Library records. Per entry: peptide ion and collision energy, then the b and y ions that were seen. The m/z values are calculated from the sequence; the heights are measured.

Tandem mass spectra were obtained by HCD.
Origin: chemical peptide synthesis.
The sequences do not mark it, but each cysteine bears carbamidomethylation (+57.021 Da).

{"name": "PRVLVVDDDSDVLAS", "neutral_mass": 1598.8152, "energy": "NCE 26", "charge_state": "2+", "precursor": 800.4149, "productMz": [106.050,177.087,254.161,290.171,353.230,389.239,466.314,505.269,548.785,565.382,606.299,655.833,664.450,712.375,747.894,779.477,894.504,1009.531,1096.563,1211.590,1310.659,1423.743], "RelativeIntensity": [0.010,0.080,0.010,0.090,0.020,0.010,0.050,0.020,0.010,0.100,1.000,0.650,0.100,0.290,0.180,0.060,0.030,0.030,0.010,0.270,0.320,0.070], "label": ["y1","y2","b2","y3","b3","y4","b4","b9 2+","b10 2+","b5","b11 2+","b12 2+","b6","b13 2+","b14 2+","b7","b8","b9","b10","b11","b12","b13"]}

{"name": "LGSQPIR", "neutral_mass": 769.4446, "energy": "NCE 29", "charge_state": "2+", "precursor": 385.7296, "productMz": [171.113,175.119,257.161,258.145,288.203,385.256,483.256,513.314,600.346,657.368], "RelativeIntensity": [0.150,0.330,0.040,0.030,0.060,0.720,0.020,0.080,0.370,1.000], "label": ["b2","y1","y4 2+","b3","y2","y3","b5","y4","y5","y6"]}

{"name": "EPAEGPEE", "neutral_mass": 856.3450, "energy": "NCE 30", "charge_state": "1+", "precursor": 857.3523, "productMz": [227.103,277.103,298.140,374.156,427.182,431.177,484.204,560.220,631.257,710.299,728.310], "RelativeIntensity": [0.460,0.060,0.100,1.000,0.090,0.710,0.230,0.150,0.060,0.090,0.110], "label": ["b2","y2","b3","y3","b4","y4","b5","y5","y6","b7","y7"]}

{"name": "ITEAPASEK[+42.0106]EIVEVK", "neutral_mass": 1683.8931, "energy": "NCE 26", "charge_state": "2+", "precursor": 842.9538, "productMz": [147.113,215.139,246.181,344.182,375.224,415.219,474.292,512.271,583.309,587.376,635.848,670.341,671.367,716.419,735.888,786.412,799.383,886.524,1015.567,1098.531,1102.599,1173.636,1211.615,1270.689,1310.684,1341.726,1470.769,1571.816], "RelativeIntensity": [0.040,0.170,0.060,0.180,0.080,0.240,0.070,0.020,0.030,0.030,0.870,0.010,0.250,0.040,0.030,0.030,0.010,0.060,0.060,0.020,0.150,0.080,0.020,1.000,0.010,0.120,0.070,0.010], "label": ["y1","b2","y2","b3","y3","b4","y4","b5","b6","y5","y11 2+","b7","y12 2+","y6","y13 2+","y14 2+","b8","y7","y8","b10","y9","y10","b11","y11","b12","y12","y13","y14"]}

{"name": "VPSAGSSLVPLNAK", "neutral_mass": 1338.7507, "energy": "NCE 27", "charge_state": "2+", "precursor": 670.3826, "productMz": [147.113,197.128,218.150,284.160,332.193,355.198,412.219,499.251,542.330,620.848,641.398,699.367,754.482,798.436,841.514,928.546,985.568,1056.605,1143.637], "RelativeIntensity": [0.026,0.128,0.051,0.077,0.051,0.077,0.026,0.026,0.615,1.000,0.128,0.154,0.077,0.179,0.103,0.077,0.179,0.077,0.205], "label": ["y1","b2","y2","b3","y3","b4","b5","b6","y5","y13 2+","y6","b8","y7","b9","y8","y9","y10","y11","y12"]}

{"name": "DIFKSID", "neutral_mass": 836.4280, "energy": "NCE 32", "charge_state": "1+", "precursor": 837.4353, "productMz": [229.118,334.161,376.187,462.256,504.282,591.314,609.324,704.398], "RelativeIntensity": [0.990,0.070,0.430,1.000,0.270,0.930,0.400,0.230], "label": ["b2","y3","b3","y4","b4","b5","y5","b6"]}

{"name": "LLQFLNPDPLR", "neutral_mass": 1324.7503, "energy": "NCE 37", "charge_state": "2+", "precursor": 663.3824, "productMz": [175.119,227.175,299.171,355.234,385.256,500.283,502.302,597.336,711.378,824.462,971.531,1099.589], "RelativeIntensity": [0.120,0.120,0.010,0.130,1.000,0.030,0.030,0.270,0.210,0.190,0.230,0.100], "label": ["y1","b2","y5 2+","b3","y3","y4","b4","y5","y6","y7","y8","y9"]}

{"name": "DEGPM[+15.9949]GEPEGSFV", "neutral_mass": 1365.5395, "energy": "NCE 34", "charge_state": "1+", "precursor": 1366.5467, "productMz": [265.155,399.151,409.208,538.251,546.186,603.208,635.304,732.250,829.303,958.346,1065.456,1102.399,1122.477], "RelativeIntensity": [0.040,0.030,0.020,0.020,0.100,0.040,1.000,0.120,0.010,0.010,0.030,0.010,0.020], "label": ["y2","b4","y4","y5","b5","b6","y6","b7","b8","b9","y10","b11","y11"]}

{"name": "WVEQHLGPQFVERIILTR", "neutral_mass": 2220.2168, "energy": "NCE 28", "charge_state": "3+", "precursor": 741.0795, "productMz": [175.119,286.155,386.264,415.198,543.256,680.315,686.409,714.920,771.462,793.399,839.991,850.421,904.021,968.542,1018.076], "RelativeIntensity": [0.090,0.240,0.030,0.080,0.060,0.160,0.140,1.000,0.690,0.180,0.610,0.030,0.270,0.610,0.050], "label": ["y1","b2","y6 2+","b3","b4","b5","y11 2+","y12 2+","y13 2+","b6","y14 2+","b7","y15 2+","y16 2+","y17 2+"]}

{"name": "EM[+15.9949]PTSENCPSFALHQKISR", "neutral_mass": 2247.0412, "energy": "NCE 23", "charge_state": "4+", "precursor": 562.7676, "productMz": [277.085,428.579,475.186,476.788,481.922,519.937,550.322,562.951,591.962,593.838,642.365,657.995,691.260,722.380,779.401,805.303,965.334], "RelativeIntensity": [0.040,0.170,0.020,0.020,0.070,0.020,0.060,0.260,0.020,0.090,1.000,0.230,0.050,0.060,0.020,0.060,0.020], "label": ["b2","y11 3+","b4","y8 2+","y12 3+","y13 3+","y9 2+","y14 3+","y15 3+","y10 2+","y11 2+","y17 3+","b6","y12 2+","y13 2+","b7","b8"]}